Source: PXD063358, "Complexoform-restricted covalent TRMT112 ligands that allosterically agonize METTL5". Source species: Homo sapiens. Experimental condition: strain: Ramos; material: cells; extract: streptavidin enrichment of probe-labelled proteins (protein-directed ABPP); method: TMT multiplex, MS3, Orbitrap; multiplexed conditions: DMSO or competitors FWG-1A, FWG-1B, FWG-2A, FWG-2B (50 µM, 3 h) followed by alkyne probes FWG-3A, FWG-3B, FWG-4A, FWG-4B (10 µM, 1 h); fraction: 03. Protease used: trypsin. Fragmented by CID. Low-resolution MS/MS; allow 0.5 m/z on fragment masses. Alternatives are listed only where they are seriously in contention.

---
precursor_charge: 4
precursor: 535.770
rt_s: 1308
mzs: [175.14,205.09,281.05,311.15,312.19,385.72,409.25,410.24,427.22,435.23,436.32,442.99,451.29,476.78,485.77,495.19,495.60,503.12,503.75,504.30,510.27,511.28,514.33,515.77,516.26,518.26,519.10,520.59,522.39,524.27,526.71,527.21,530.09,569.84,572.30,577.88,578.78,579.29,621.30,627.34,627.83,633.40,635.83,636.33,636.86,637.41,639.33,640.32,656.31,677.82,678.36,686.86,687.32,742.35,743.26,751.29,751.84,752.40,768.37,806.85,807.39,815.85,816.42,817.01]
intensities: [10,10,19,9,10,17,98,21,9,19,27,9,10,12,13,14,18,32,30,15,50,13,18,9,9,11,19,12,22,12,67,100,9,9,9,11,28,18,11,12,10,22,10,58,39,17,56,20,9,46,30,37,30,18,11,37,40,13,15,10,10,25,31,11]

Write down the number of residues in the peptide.
17 residues.

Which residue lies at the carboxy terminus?
The residue is arginine (R).

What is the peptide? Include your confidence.
[TMTpro]-AASVHTVGEDTEETPHR
Probability correct: 99%

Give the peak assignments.
175.14 → y1
312.19 → y2
409.25 → y3
410.24 → y3 M+1
436.32 → b6^2+
485.77 → b7^2+
510.27 → y4
511.28 → y4 M+1
514.33 → b8^2+
578.78 → b9^2+
621.30 → y5-H2O
633.40 → b4
636.33 → b10^2+
639.33 → y5
640.32 → y5 M+1
686.86 → b11^2+
751.84 → b12^2+
768.37 → y6
815.85 → b13^2+

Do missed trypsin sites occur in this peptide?
No missed sites.

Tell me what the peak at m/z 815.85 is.
The peak at m/z 815.85 comes from b13^2+, that is, the first 13 residues (AASVHTVGEDTEE), charge 2+.